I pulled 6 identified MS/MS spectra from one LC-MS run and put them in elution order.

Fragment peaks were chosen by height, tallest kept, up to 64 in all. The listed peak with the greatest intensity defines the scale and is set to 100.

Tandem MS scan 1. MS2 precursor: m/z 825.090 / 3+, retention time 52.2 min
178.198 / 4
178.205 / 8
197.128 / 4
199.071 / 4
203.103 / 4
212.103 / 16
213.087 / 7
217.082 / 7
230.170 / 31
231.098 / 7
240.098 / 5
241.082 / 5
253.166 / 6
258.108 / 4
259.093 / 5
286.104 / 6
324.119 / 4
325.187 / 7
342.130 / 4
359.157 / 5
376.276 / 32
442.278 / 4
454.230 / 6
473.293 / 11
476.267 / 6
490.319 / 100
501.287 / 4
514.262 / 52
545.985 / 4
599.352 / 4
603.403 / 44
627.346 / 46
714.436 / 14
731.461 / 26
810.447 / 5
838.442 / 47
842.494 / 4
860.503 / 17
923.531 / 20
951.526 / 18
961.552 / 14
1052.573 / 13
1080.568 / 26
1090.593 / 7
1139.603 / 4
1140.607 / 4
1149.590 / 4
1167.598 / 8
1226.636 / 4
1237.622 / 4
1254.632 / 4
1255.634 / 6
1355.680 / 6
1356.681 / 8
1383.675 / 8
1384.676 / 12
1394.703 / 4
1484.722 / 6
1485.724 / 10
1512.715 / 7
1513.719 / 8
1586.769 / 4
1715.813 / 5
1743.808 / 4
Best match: IREDLPNLESSEETEQINK[+229.1629]
ID confidence: 99%
Modifications: a TMT 6/10/11-plex tag on K19 | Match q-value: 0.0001 | From protein: Vacuolar protein sorting-associated protein 35 (Vps35, Q9EQH3) | Order not fixed by the main ion series: I1-D4, P6-N7
Assignments:
178.198 / 4 <unknown>
178.205 / 8 <unknown>
197.128 / 4 <unknown>
199.071 / 4 <int(ES-H2O)>
203.103 / 4 <int(ET-CO)>
212.103 / 16 <int(PN)>
213.087 / 7 <int(ET-H2O)>
217.082 / 7 <int(ES)>
230.170 / 31 <intact tag>
231.098 / 7 <int(ET)>
240.098 / 5 <int(EQ-H2O)>
241.082 / 5 <int(EE-H2O)>
253.166 / 6 <b2-NH3>
258.108 / 4 <int(EQ)>
259.093 / 5 <int(EE)>
286.104 / 6 <unknown>
324.119 / 4 <unknown>
325.187 / 7 <int(LPN)>
342.130 / 4 <unknown>
359.157 / 5 <int(TEQ)>
376.276 / 32 <y1>
442.278 / 4 <unknown>
454.230 / 6 <int(PNLE)>
473.293 / 11 <y2-NH3>
476.267 / 6 <b8++>
490.319 / 100 <y2>
501.287 / 4 <unknown>
514.262 / 52 <b4>
545.985 / 4 <unknown>
599.352 / 4 <a5>
603.403 / 44 <y3>
627.346 / 46 <b5>
714.436 / 14 <y4-NH3>
731.461 / 26 <y4>
810.447 / 5 <a7>
838.442 / 47 <b7>
842.494 / 4 <y5-H2O>
860.503 / 17 <y5>
923.531 / 20 <a8>
951.526 / 18 <b8>
961.552 / 14 <y6>
1052.573 / 13 <a9>
1080.568 / 26 <b9>
1090.593 / 7 <y7>
1139.603 / 4 <a10>
1140.607 / 4 <a10 M+1>
1149.590 / 4 <b10-H2O>
1167.598 / 8 <b10>
1226.636 / 4 <a11>
1237.622 / 4 <unknown>
1254.632 / 4 <b11>
1255.634 / 6 <b11 M+1>
1355.680 / 6 <a12>
1356.681 / 8 <a12 M+1>
1383.675 / 8 <b12>
1384.676 / 12 <b12 M+1>
1394.703 / 4 <unknown>
1484.722 / 6 <a13>
1485.724 / 10 <a13 M+1>
1512.715 / 7 <b13>
1513.719 / 8 <b13 M+1>
1586.769 / 4 <unknown>
1715.813 / 5 <unknown>
1743.808 / 4 <unknown>

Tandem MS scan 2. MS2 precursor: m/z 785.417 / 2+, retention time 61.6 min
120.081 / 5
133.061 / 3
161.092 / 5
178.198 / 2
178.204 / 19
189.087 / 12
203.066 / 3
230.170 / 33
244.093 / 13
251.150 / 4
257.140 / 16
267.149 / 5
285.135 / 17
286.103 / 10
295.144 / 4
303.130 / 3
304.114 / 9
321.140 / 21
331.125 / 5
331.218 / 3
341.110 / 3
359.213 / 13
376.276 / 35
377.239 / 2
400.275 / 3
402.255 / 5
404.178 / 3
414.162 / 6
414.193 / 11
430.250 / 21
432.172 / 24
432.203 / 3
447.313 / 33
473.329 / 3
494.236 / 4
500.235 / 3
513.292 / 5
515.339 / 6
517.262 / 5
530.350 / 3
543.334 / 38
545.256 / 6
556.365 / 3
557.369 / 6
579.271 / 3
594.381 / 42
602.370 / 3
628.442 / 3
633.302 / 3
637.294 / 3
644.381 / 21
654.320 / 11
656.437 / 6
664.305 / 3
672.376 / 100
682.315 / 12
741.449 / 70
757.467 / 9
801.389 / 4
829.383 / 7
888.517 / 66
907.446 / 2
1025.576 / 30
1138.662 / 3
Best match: TSDQIHFFFAK[+229.1629]
ID confidence: 99%
Modifications: a TMT 6/10/11-plex tag on K11 | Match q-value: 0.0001 | Order not fixed by the main ion series: T1-S2
Assignments:
120.081 / 5 <imm(F)>
133.061 / 3 <unknown>
161.092 / 5 <a2>
178.198 / 2 <unknown>
178.204 / 19 <unknown>
189.087 / 12 <b2>
203.066 / 3 <int(SD)>
230.170 / 33 <intact tag>
244.093 / 13 <int(DQ)>
251.150 / 4 <int(IH)>
257.140 / 16 <int(HF-CO)>
267.149 / 5 <int(FF-CO)>
285.135 / 17 <int(HF)>
286.103 / 10 <b3-H2O>
295.144 / 4 <int(FF)>
303.130 / 3 <unknown>
304.114 / 9 <b3>
321.140 / 21 <unknown>
331.125 / 5 <int(SDQ)>
331.218 / 3 <unknown>
341.110 / 3 <unknown>
359.213 / 13 <unknown>
376.276 / 35 <y1>
377.239 / 2 <unknown>
400.275 / 3 <unknown>
402.255 / 5 <unknown>
404.178 / 3 <a4>
414.162 / 6 <b4-H2O>
414.193 / 11 <unknown>
430.250 / 21 <unknown>
432.172 / 24 <b4>
432.203 / 3 <int(HFF)>
447.313 / 33 <y2>
473.329 / 3 <unknown>
494.236 / 4 <int(DQIH)>
500.235 / 3 <unknown>
513.292 / 5 <y6++>
515.339 / 6 <unknown>
517.262 / 5 <a5>
530.350 / 3 <unknown>
543.334 / 38 <unknown>
545.256 / 6 <b5>
556.365 / 3 <unknown>
557.369 / 6 <unknown>
579.271 / 3 <int(HFFF)>
594.381 / 42 <y3>
602.370 / 3 <unknown>
628.442 / 3 <unknown>
633.302 / 3 <unknown>
637.294 / 3 <unknown>
644.381 / 21 <unknown>
654.320 / 11 <a6>
656.437 / 6 <unknown>
664.305 / 3 <b6-H2O>
672.376 / 100 <unknown>
682.315 / 12 <b6>
741.449 / 70 <y4>
757.467 / 9 <unknown>
801.389 / 4 <a7>
829.383 / 7 <b7>
888.517 / 66 <y5>
907.446 / 2 <unknown>
1025.576 / 30 <y6>
1138.662 / 3 <y7>

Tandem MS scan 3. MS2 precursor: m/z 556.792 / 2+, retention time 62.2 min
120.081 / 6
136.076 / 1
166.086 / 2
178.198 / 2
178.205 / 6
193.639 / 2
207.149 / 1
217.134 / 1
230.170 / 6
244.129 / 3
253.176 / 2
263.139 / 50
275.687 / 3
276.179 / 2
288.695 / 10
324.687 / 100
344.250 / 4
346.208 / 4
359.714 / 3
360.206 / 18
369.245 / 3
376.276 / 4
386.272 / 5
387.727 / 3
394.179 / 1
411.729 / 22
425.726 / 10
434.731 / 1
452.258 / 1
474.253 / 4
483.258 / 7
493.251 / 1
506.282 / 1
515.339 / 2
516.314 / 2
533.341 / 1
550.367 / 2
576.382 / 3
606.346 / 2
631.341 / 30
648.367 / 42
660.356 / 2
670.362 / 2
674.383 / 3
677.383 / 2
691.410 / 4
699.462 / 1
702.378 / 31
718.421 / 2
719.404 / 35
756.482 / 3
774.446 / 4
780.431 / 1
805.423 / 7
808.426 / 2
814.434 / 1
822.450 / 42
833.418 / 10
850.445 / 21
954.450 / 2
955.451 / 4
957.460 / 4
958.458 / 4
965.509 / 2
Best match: [+229.1629]-RFDAMPF
ID confidence: 99%
Modifications: a TMT 6/10/11-plex tag on the N-terminus | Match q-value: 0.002 | From protein: Proliferation-associated protein 2G4 (Pa2g4, P50580) | Order not fixed by the main ion series: none
Assignments:
120.081 / 6 <imm(F)>
136.076 / 1 <unknown>
166.086 / 2 <y1>
178.198 / 2 <unknown>
178.205 / 6 <unknown>
193.639 / 2 <unknown>
207.149 / 1 <unknown>
217.134 / 1 <unknown>
230.170 / 6 <intact tag>
244.129 / 3 <unknown>
253.176 / 2 <unknown>
263.139 / 50 <y2>
275.687 / 3 <unknown>
276.179 / 2 <unknown>
288.695 / 10 <unknown>
324.687 / 100 <unknown>
344.250 / 4 <unknown>
346.208 / 4 <unknown>
359.714 / 3 <unknown>
360.206 / 18 <b4++>
369.245 / 3 <unknown>
376.276 / 4 <unknown>
386.272 / 5 <b1>
387.727 / 3 <unknown>
394.179 / 1 <y3>
411.729 / 22 <unknown>
425.726 / 10 <b5++>
434.731 / 1 <unknown>
452.258 / 1 <unknown>
474.253 / 4 <b6++>
483.258 / 7 <unknown>
493.251 / 1 <unknown>
506.282 / 1 <unknown>
515.339 / 2 <unknown>
516.314 / 2 <b2-NH3>
533.341 / 1 <b2>
550.367 / 2 <unknown>
576.382 / 3 <unknown>
606.346 / 2 <unknown>
631.341 / 30 <b3-NH3>
648.367 / 42 <b3>
660.356 / 2 <unknown>
670.362 / 2 <unknown>
674.383 / 3 <unknown>
677.383 / 2 <unknown>
691.410 / 4 <a4>
699.462 / 1 <unknown>
702.378 / 31 <b4-NH3>
718.421 / 2 <unknown>
719.404 / 35 <b4>
756.482 / 3 <unknown>
774.446 / 4 <unknown>
780.431 / 1 <unknown>
805.423 / 7 <unknown>
808.426 / 2 <unknown>
814.434 / 1 <unknown>
822.450 / 42 <a5>
833.418 / 10 <b5-NH3>
850.445 / 21 <b5>
954.450 / 2 <unknown>
955.451 / 4 <unknown>
957.460 / 4 <unknown>
958.458 / 4 <unknown>
965.509 / 2 <unknown>

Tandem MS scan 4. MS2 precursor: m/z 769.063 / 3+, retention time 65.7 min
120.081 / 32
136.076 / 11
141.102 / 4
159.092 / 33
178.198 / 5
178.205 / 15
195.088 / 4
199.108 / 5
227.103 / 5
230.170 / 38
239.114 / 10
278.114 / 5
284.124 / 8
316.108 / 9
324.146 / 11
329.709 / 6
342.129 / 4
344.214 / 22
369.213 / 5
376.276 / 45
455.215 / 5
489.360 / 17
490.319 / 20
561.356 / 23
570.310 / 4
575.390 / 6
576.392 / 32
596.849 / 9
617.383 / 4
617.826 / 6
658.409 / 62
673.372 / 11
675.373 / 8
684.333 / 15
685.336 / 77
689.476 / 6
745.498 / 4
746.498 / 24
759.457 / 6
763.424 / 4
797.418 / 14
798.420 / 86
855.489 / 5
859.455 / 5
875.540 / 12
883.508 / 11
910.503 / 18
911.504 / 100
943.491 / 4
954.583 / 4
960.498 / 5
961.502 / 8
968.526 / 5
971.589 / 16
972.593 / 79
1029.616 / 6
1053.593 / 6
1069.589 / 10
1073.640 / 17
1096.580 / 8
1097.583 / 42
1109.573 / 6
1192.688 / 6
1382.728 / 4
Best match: LGFETTM[+15.9949]LGGYVFNTPANK[+229.1629]
ID confidence: 90%
Modifications: oxidation on M7 and a TMT 6/10/11-plex tag on K19 | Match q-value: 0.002 | From protein: Arylamine N-acetyltransferase 2 (Nat2, P50295) | Order not fixed by the main ion series: L1-N14
Assignments:
120.081 / 32 <imm(F)>
136.076 / 11 <imm(Y)>
141.102 / 4 <unknown>
159.092 / 33 <unknown>
178.198 / 5 <unknown>
178.205 / 15 <unknown>
195.088 / 4 <unknown>
199.108 / 5 <unknown>
227.103 / 5 <unknown>
230.170 / 38 <intact tag>
239.114 / 10 <unknown>
278.114 / 5 <unknown>
284.124 / 8 <unknown>
316.108 / 9 <unknown>
324.146 / 11 <unknown>
329.709 / 6 <y4++>
342.129 / 4 <unknown>
344.214 / 22 <unknown>
369.213 / 5 <unknown>
376.276 / 45 <y1>
455.215 / 5 <unknown>
489.360 / 17 <unknown>
490.319 / 20 <y2>
561.356 / 23 <y3>
570.310 / 4 <unknown>
575.390 / 6 <unknown>
576.392 / 32 <unknown>
596.849 / 9 <unknown>
617.383 / 4 <unknown>
617.826 / 6 <unknown>
658.409 / 62 <y4>
673.372 / 11 <unknown>
675.373 / 8 <unknown>
684.333 / 15 <unknown>
685.336 / 77 <unknown>
689.476 / 6 <unknown>
745.498 / 4 <unknown>
746.498 / 24 <unknown>
759.457 / 6 <y5>
763.424 / 4 <unknown>
797.418 / 14 <unknown>
798.420 / 86 <unknown>
855.489 / 5 <y6-H2O>
859.455 / 5 <unknown>
875.540 / 12 <unknown>
883.508 / 11 <unknown>
910.503 / 18 <unknown>
911.504 / 100 <unknown>
943.491 / 4 <unknown>
954.583 / 4 <unknown>
960.498 / 5 <unknown>
961.502 / 8 <unknown>
968.526 / 5 <unknown>
971.589 / 16 <unknown>
972.593 / 79 <unknown>
1029.616 / 6 <unknown>
1053.593 / 6 <unknown>
1069.589 / 10 <unknown>
1073.640 / 17 <unknown>
1096.580 / 8 <unknown>
1097.583 / 42 <unknown>
1109.573 / 6 <unknown>
1192.688 / 6 <unknown>
1382.728 / 4 <unknown>

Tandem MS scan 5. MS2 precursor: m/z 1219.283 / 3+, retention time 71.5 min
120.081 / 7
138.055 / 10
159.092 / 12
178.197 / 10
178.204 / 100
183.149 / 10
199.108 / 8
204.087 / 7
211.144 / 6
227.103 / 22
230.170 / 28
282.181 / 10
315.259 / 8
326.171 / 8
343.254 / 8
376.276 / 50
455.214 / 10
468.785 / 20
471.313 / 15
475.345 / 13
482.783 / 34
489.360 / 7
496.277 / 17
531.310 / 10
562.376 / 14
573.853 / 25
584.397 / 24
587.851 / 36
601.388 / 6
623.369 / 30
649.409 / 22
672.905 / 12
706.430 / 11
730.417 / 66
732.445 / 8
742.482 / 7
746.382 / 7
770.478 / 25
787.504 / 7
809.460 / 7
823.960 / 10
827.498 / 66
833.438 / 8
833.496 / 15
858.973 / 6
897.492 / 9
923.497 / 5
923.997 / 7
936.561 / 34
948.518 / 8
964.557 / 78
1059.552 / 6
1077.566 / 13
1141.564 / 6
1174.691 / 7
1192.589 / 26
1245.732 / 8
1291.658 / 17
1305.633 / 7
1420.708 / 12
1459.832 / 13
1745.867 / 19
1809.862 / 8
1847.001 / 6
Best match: [+229.1629]-IQLWGHPIAVDWAEPEVEVDEDTM[+15.9949]SSVK[+229.1629] isolated at M+1
ID confidence: 99%
Modifications: a TMT 6/10/11-plex tag on the N-terminus, oxidation on M24 and a TMT 6/10/11-plex tag on K28 | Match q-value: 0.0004 | From protein: APOBEC1 complementation factor (A1cf, Q5YD48) | Order not fixed by the main ion series: W12-A13, P15-D20, E21-D22, T23-M24
Assignments:
120.081 / 7 <unknown>
138.055 / 10 <unknown>
159.092 / 12 <imm(W)>
178.197 / 10 <unknown>
178.204 / 100 <unknown>
183.149 / 10 <int(PI-CO)>
199.108 / 8 <int(EP-CO)>
204.087 / 7 <unknown>
211.144 / 6 <int(PI)>
227.103 / 22 <int(EP)>
230.170 / 28 <intact tag>
282.181 / 10 <int(PIA)>
315.259 / 8 <a1>
326.171 / 8 <int(PEV)>
343.254 / 8 <b1>
376.276 / 50 <y1>
455.214 / 10 <int(EPEV)>
468.785 / 20 <unknown>
471.313 / 15 <b2>
475.345 / 13 <y2>
482.783 / 34 <b6++>
489.360 / 7 <unknown>
496.277 / 17 <int(PIAVD)>
531.310 / 10 <b7++>
562.376 / 14 <y3>
573.853 / 25 <unknown>
584.397 / 24 <b3>
587.851 / 36 <b8++>
601.388 / 6 <unknown>
623.369 / 30 <b9++>
649.409 / 22 <y4>
672.905 / 12 <b10++>
706.430 / 11 <unknown>
730.417 / 66 <b11++>
732.445 / 8 <y5-CH4SO>
742.482 / 7 <a4>
746.382 / 7 <unknown>
770.478 / 25 <b4>
787.504 / 7 <unknown>
809.460 / 7 <unknown>
823.960 / 10 <unknown>
827.498 / 66 <b5>
833.438 / 8 <unknown>
833.496 / 15 <y6-CH4SO>
858.973 / 6 <b13++>
897.492 / 9 <y6>
923.497 / 5 <b14++>
923.997 / 7 <b14++ M+1>
936.561 / 34 <a6>
948.518 / 8 <y7-CH4SO>
964.557 / 78 <b6>
1059.552 / 6 <unknown>
1077.566 / 13 <b17-NH3++>
1141.564 / 6 <y8>
1174.691 / 7 <b8>
1192.589 / 26 <y9-CH4SO>
1245.732 / 8 <b9>
1291.658 / 17 <y10-CH4SO>
1305.633 / 7 <unknown>
1420.708 / 12 <y11-CH4SO>
1459.832 / 13 <b11>
1745.867 / 19 <y14-CH4SO>
1809.862 / 8 <y14>
1847.001 / 6 <unknown>

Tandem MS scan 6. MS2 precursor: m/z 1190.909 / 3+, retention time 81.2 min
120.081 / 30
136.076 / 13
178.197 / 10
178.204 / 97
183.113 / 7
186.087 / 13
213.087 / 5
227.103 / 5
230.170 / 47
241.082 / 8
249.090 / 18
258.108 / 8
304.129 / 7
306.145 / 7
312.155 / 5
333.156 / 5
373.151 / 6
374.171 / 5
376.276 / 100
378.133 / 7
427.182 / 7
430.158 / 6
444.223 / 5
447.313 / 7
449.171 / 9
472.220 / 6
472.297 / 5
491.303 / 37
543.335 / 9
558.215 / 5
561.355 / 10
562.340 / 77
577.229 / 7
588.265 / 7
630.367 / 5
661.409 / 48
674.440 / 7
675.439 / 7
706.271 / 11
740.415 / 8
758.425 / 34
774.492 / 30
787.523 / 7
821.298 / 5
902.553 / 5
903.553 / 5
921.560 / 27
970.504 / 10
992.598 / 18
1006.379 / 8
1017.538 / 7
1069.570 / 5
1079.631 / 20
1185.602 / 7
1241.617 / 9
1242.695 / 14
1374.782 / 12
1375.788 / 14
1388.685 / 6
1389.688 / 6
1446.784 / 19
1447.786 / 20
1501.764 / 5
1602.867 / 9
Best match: M[+15.9949]TEAQEDGQSTSELIGQFGVGFYSAFLVADK[+229.1629]
ID confidence: 99%
Modifications: oxidation on M1 and a TMT 6/10/11-plex tag on K31 | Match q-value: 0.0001 | From protein: Endoplasmin (Hsp90b1, P08113) | Order not fixed by the main ion series: M1-T2, G8-Q9, S10-F18, G19-V20, G21-F22
Assignments:
120.081 / 30 <imm(F)>
136.076 / 13 <imm(Y)>
178.197 / 10 <unknown>
178.204 / 97 <unknown>
183.113 / 7 <unknown>
186.087 / 13 <int(GQ)>
213.087 / 5 <unknown>
227.103 / 5 <unknown>
230.170 / 47 <intact tag>
241.082 / 8 <unknown>
249.090 / 18 <b2>
258.108 / 8 <int(QE)>
304.129 / 7 <unknown>
306.145 / 7 <int(SAF)>
312.155 / 5 <unknown>
333.156 / 5 <int(GQF)>
373.151 / 6 <unknown>
374.171 / 5 <unknown>
376.276 / 100 <y1>
378.133 / 7 <b3>
427.182 / 7 <unknown>
430.158 / 6 <int(QEDG)>
444.223 / 5 <unknown>
447.313 / 7 <unknown>
449.171 / 9 <b4>
472.220 / 6 <unknown>
472.297 / 5 <unknown>
491.303 / 37 <y2>
543.335 / 9 <unknown>
558.215 / 5 <unknown>
561.355 / 10 <unknown>
562.340 / 77 <y3>
577.229 / 7 <b5>
588.265 / 7 <unknown>
630.367 / 5 <unknown>
661.409 / 48 <y4>
674.440 / 7 <unknown>
675.439 / 7 <unknown>
706.271 / 11 <b6>
740.415 / 8 <unknown>
758.425 / 34 <unknown>
774.492 / 30 <y5>
787.523 / 7 <unknown>
821.298 / 5 <b7>
902.553 / 5 <unknown>
903.553 / 5 <y6-H2O>
921.560 / 27 <y6>
970.504 / 10 <unknown>
992.598 / 18 <y7>
1006.379 / 8 <b9>
1017.538 / 7 <unknown>
1069.570 / 5 <unknown>
1079.631 / 20 <y8>
1185.602 / 7 <unknown>
1241.617 / 9 <unknown>
1242.695 / 14 <y9>
1374.782 / 12 <unknown>
1375.788 / 14 <unknown>
1388.685 / 6 <unknown>
1389.688 / 6 <unknown>
1446.784 / 19 <y11>
1447.786 / 20 <y11 M+1>
1501.764 / 5 <unknown>
1602.867 / 9 <y13>

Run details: The material is from Mus musculus. The digestion used trypsin. The spectra come from Orbitrap Fusion Lumos, and fragmentation was by HCD.